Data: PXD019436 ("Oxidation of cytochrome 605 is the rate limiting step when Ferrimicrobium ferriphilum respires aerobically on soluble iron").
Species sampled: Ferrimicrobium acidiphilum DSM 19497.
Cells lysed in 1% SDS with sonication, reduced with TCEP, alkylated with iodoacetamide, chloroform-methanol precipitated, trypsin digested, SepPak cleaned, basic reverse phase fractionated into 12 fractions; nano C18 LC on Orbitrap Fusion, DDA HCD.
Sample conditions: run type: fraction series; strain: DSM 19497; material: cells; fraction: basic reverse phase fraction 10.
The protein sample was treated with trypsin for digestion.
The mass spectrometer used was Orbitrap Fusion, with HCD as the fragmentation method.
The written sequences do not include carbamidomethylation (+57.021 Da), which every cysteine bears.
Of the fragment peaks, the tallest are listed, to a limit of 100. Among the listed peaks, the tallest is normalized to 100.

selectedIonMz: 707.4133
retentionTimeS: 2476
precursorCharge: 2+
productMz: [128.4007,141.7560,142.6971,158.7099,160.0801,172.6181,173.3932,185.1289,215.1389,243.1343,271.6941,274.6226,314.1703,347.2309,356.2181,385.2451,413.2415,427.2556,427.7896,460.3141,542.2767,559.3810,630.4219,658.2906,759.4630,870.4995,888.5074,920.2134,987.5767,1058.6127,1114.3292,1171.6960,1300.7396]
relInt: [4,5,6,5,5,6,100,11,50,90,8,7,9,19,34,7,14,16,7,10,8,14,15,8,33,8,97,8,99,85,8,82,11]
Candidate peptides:
#1 IELAVEEAVLSLK - secure
Modified residues: none
Precursor mass error: -0.4 ppm
Explained intensity: 78%
Backbone bonds with an ion: 10 of 12
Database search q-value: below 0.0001
Measured neutral mass: 1412.812 Da
Peptide ends: one end was not made by the enzyme
Labelled peaks: 347.2309 = y3; 460.3141 = y4; 559.3810 = y5; 630.4219 = y6; 759.4630 = y7; 888.5074 = y8; 987.5767 = y9; 1058.6127 = y10; 1171.6960 = y11; 1300.7396 = y12; 243.1343 = b2; 356.2181 = b3; 427.2556 = b4; 870.4995 = y8-H2O; 215.1389 = a2; 185.1289 = internal-LA; 314.1703 = internal-ELA; 413.2415 = internal-ELAV